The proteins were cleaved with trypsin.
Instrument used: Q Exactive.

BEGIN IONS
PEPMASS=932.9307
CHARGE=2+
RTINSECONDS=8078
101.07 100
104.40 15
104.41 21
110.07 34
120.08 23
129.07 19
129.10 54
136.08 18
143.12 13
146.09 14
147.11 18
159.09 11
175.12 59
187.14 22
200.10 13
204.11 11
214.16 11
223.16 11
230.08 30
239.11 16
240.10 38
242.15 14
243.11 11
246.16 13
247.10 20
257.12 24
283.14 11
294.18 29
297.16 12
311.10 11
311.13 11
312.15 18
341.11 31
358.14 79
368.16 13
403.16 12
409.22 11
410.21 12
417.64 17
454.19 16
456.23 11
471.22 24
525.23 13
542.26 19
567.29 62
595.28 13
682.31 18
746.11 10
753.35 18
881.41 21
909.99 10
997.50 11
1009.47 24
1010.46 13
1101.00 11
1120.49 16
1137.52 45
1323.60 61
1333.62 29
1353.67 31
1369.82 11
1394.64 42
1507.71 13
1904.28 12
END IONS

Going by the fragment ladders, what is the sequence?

Precursor (2+) at m/z 932.9307: neutral mass 1863.847 Da.

y series | from C-terminus | start H2O + H+ (19.018):
y1 175.12: +156.10 = R
y2 246.16: +71.04 = A
y3 409.22: +163.06 = Y
y5 567.29: +158.07 = possibly A + S, or G + T
y6 682.31: +115.02 = D
y7 753.35: +71.04 = A
y8 881.41: +128.06 = Q
y9 1009.47: +128.06 = Q
y10 1137.52: +128.05 = Q
y11 1323.60: +186.08 = W
y12 1394.64: +71.04 = A
y13 1507.71: +113.07 = L/I
Last y -> MH+ (whole peptide): 357.14 = residues not identified by this step

From the N-terminus, the b series, with one proton (1.007) as its origin:
b2 230.08: +229.07 = possibly D + N
b3 358.14: +128.06 = Q
b4 471.22: +113.08 = L/I
b5 542.26: +71.04 = A

These steps get as far as [gap 229.07]QLAWQQQAD[gap 158.07]YAR, leaving the gaps open. Each L may be isoleucine.

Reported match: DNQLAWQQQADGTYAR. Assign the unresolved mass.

229.07 Da is DN, whose residues add up to 229.070.
158.07 Da is GT, whose residues add up to 158.069.
Total: 1863.850 Da calculated, 1863.847 Da from the precursor.

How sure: 0.99
Peak assignments: y1 (175.12), y2 (246.16), y3 (409.22), y5 (567.29), y6 (682.31), y7 (753.35), y8 (881.41), y9 (1009.47), y10 (1137.52), y11 (1323.60), y12 (1394.64), y13 (1507.71), b2 (230.08), b3 (358.14), b4 (471.22), b5 (542.26), y10-17 (1120.49), b3-17 (341.11), b4-17 (454.19), b5-17 (525.23), int(QA) (200.10), int(QL-28) (214.16), int(QL) (242.15), int(NQ) (243.11), int(QQ) (257.12), immonium Q (101.07), immonium Y (136.08), immonium W (159.09)